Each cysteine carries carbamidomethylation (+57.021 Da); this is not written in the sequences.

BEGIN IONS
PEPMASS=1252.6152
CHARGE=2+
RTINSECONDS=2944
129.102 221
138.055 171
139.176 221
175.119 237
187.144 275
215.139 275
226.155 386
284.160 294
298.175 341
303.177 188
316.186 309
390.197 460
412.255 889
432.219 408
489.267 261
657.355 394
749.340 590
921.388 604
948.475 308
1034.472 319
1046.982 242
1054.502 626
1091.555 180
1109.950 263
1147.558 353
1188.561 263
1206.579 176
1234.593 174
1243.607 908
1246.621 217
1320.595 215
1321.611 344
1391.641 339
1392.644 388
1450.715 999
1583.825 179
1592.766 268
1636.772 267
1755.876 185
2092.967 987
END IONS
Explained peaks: y1 +R 175.119, y2 +Q 303.177, y3 +E 432.219, y6 +TTD 749.340, y8 +GD 921.388, y9 +L 1034.472, y10 +L 1147.558, y11 +V 1246.621, y13 +GF 1450.715, y15 +AD 1636.772, y19 2092.967, y19++ 1046.982, y22++ +PSV 1188.561, b2 +KP 226.155, b4 +SV 412.255, b10 1054.502, b15 1583.825, b17 +GD 1755.876, parent-H2O++ 1243.607, int(PSV) 284.160
Best match: KPSVPETEADGFVLLGDTTDEQR
Estimated confidence: 0.99
Modified residues: none | Elemental formula: C107H170N28O41 | Monoisotopic mass: 2503.2078 Da | Mass error: +3.2 ppm | Share of listed intensity explained: 62% | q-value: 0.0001 | Organism: Homo sapiens

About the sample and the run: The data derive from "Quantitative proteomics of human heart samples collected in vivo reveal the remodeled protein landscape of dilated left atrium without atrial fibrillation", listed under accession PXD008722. Organism(s): Homo sapiens. Digested with trypsin. Acquired on Q Exactive with HCD.